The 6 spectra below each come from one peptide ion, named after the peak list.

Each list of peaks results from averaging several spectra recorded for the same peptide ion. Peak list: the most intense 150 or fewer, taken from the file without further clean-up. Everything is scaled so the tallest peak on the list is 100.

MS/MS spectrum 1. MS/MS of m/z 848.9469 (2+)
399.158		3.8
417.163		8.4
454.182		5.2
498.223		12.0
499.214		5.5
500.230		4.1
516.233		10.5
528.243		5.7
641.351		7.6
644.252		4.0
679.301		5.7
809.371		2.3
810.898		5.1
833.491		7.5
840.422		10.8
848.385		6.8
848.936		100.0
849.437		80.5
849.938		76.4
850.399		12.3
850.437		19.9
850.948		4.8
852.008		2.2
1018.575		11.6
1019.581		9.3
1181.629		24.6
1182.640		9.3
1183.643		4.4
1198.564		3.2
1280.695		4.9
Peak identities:
- 833.491: y8
- 1018.575: y10 +NA
- 1181.629: y11 +Y
- 1280.695: y12 +V
- 417.163: b4
- 516.233: b5 +V
- 679.301: b6 +Y
- 399.158: b4-H2O
- 498.223: b5-H2O
- 499.214: b5-NH3
- 840.422: precursor-NH3^2
- 848.936: precursor^2
- 849.437: precursor^2 isotope
- 849.938: precursor^2 2nd isotope
- 850.437: precursor^2 3rd isotope
- 1019.581: y10 isotope
- 1182.640: y11 isotope
- 1183.643: y11 2nd isotope
Match: SNNTVYNATSTGIVKK
Estimated probability: 0.90

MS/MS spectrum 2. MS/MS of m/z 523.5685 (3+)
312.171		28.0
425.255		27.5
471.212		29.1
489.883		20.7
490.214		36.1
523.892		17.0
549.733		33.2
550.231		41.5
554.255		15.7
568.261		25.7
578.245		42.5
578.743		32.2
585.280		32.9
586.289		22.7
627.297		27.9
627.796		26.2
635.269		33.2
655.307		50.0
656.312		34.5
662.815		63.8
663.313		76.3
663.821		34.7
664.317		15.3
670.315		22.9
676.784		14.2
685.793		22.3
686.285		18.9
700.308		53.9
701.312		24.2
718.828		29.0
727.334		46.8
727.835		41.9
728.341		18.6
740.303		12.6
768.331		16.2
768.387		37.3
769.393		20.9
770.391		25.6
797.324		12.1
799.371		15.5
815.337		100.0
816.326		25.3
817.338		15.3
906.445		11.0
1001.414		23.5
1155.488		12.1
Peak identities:
- 312.171: y2 +HR
- 425.255: y3 +I
- 585.280: y4 +C[+57.0215]
- 700.308: y5 +D
- 815.337: y6 +D
- 1001.414: y7 +W
- 549.733: y8^2 +P
- 1155.488: y9 +G
- 578.245: y9^2
- 635.269: y10^2 +N
- 685.793: y11^2 +T
- 489.883: y12^3 +P
- 471.212: b5
- 568.261: b6 +P
- 797.324: y6-H2O
- 676.784: y11-H2O^2
- 490.214: y12^3 isotope
- 550.231: y8^2 isotope
- 578.743: y9^2 isotope
- 586.289: y4 isotope
- 686.285: y11^2 isotope
- 701.312: y5 isotope
Match: TPTNGPWDDC[+57.0215]IHR
Estimated probability: 0.99

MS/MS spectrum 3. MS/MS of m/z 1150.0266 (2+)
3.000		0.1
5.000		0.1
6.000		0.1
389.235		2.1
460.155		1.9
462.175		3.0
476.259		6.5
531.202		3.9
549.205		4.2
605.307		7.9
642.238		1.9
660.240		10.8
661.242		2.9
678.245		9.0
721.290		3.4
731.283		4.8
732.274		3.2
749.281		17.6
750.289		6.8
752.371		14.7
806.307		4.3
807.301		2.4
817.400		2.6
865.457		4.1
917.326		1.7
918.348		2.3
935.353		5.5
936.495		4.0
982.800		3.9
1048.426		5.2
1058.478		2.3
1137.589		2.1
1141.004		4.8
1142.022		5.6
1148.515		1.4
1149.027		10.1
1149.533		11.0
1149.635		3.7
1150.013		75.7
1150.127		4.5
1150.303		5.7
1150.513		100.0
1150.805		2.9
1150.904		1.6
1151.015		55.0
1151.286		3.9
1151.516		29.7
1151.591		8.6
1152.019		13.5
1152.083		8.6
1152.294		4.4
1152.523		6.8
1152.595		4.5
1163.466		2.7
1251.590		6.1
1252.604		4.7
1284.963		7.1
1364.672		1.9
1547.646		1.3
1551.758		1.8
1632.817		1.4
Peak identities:
- 389.235: y3 +LEK
- 476.259: y4 +S
- 605.307: y5 +E
- 752.371: y6 +F
- 865.457: y7 +L
- 936.495: y8 +A
- 1251.590: y11 +DAE
- 1364.672: y12 +I
- 462.175: b5
- 549.205: b6 +S
- 678.245: b7 +E
- 749.281: b8 +A
- 806.307: b9 +G
- 935.353: b10 +E
- 1048.426: b11 +I
- 1163.466: b12 +D
- 1547.646: b16
- 531.202: b6-H2O
- 660.240: b7-H2O
- 731.283: b8-H2O
- 917.326: b10-H2O
- 721.290: a8
- 1141.004: precursor-H2O^2
- 1150.013: precursor^2
- 661.242: b7-H2O isotope
- 732.274: b8-H2O isotope
- 750.289: b8 isotope
- 807.301: b9 isotope
- 1150.513: precursor^2 isotope
- 1151.015: precursor^2 2nd isotope
- 1151.516: precursor^2 3rd isotope
- 1252.604: y11 isotope
Match: SSTDASEAGEIDAEALFESLEK
Estimated probability: 0.99

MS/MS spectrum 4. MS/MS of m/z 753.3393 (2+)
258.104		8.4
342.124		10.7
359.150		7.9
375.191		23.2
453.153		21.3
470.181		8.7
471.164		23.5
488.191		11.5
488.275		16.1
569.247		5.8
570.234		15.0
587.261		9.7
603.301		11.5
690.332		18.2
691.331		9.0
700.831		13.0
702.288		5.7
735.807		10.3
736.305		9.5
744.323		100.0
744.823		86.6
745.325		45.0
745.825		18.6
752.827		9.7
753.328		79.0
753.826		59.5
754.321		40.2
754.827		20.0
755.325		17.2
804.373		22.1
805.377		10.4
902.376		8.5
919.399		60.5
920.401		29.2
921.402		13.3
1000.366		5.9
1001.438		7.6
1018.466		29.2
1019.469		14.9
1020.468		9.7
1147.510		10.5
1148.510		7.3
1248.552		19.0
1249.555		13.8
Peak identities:
- 375.191: y4
- 488.275: y5 +I
- 603.301: y6 +D
- 690.332: y7 +S
- 804.373: y8 +N
- 919.399: y9 +D
- 1018.466: y10 +V
- 1147.510: y11 +E
- 1248.552: y12 +T
- 258.104: b2 +QE
- 359.150: b3 +T
- 488.191: b4 +E
- 587.261: b5 +V
- 702.288: b6 +D
- 902.376: y9-NH3
- 1001.438: y10-NH3
- 342.124: b3-NH3
- 470.181: b4-H2O
- 471.164: b4-NH3
- 569.247: b5-H2O
- 570.234: b5-NH3
- 1000.366: b9-H2O
- 744.323: precursor-H2O^2
- 753.328: precursor^2
- 691.331: y7 isotope
- 744.823: precursor-H2O^2 isotope
- 745.325: precursor-H2O^2 2nd isotope
- 745.825: precursor-H2O^2 3rd isotope
- 753.826: precursor^2 isotope
- 754.321: precursor^2 2nd isotope
- 754.827: precursor^2 3rd isotope
- 805.377: y8 isotope
- 920.401: y9 isotope
- 921.402: y9 2nd isotope
- 1019.469: y10 isotope
- 1020.468: y10 2nd isotope
- 1148.510: y11 isotope
- 1249.555: y12 isotope
Match: QETEVDNSDIGGNK
Estimated probability: 0.99

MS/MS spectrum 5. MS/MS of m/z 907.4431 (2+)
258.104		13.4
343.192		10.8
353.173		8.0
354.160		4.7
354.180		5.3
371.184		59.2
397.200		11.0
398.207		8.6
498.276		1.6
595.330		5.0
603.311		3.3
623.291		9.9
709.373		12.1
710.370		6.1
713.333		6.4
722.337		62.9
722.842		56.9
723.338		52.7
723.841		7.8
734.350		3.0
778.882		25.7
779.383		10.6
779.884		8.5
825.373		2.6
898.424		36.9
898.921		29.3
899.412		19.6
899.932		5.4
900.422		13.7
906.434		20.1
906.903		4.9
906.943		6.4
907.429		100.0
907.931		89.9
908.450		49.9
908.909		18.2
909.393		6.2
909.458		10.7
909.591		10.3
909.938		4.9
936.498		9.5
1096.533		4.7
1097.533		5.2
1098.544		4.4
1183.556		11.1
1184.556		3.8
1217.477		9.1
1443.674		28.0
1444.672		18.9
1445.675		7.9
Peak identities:
- 397.200: y3 +SYK
- 595.330: y5 +VV
- 709.373: y6 +N
- 936.498: y8 +QV
- 1096.533: y9 +C[+57.0215]
- 1183.556: y10 +S
- 1443.674: y12 +PY
- 722.337: y12^2
- 778.882: y13^2 +I
- 258.104: b2 +QE
- 371.184: b3 +I
- 713.333: y12-H2O^2
- 353.173: b3-H2O
- 354.160: b3-NH3
- 343.192: a3
- 898.424: precursor-H2O^2
- 907.429: precursor^2
- 710.370: y6 isotope
- 722.842: y12^2 isotope
- 723.338: y12^2 2nd isotope
- 723.841: y12^2 3rd isotope
- 779.383: y13^2 isotope
- 779.884: y13^2 2nd isotope
- 898.921: precursor-H2O^2 isotope
- 899.412: precursor-H2O^2 2nd isotope
- 907.931: precursor^2 isotope
- 1097.533: y9 isotope
- 1098.544: y9 2nd isotope
- 1184.556: y10 isotope
- 1444.672: y12 isotope
- 1445.675: y12 2nd isotope
Match: QEIPYSC[+57.0215]QVNVVSYK
Estimated probability: 0.99

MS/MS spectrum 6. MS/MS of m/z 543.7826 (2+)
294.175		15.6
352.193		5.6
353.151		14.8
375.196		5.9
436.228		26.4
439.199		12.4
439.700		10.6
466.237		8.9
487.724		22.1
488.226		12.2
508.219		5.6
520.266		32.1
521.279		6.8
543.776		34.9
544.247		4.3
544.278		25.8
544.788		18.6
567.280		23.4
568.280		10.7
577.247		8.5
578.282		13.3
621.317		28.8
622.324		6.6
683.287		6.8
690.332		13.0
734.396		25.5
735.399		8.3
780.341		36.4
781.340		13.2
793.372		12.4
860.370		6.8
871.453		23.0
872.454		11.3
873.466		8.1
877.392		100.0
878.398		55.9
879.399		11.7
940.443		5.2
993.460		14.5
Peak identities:
- 294.175: y2 +FK
- 520.266: y4 +PE
- 621.317: y5 +T
- 734.396: y6 +L
- 871.453: y7 +H
- 436.228: y7^2
- 353.151: b3 +SQH
- 466.237: b4 +L
- 567.280: b5 +T
- 793.372: b7 +PE
- 940.443: b8 +F
- 543.776: precursor^2
- 352.193: HLT internal
- 521.279: y4 isotope
- 544.278: precursor^2 isotope
- 544.788: precursor^2 2nd isotope
- 568.280: b5 isotope
- 622.324: y5 isotope
- 735.399: y6 isotope
- 872.454: y7 isotope
- 873.466: y7 2nd isotope
Match: SQHLTPEFK
Estimated probability: 0.99

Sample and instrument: Source organism: Zea mays. Ions fragmented via CID.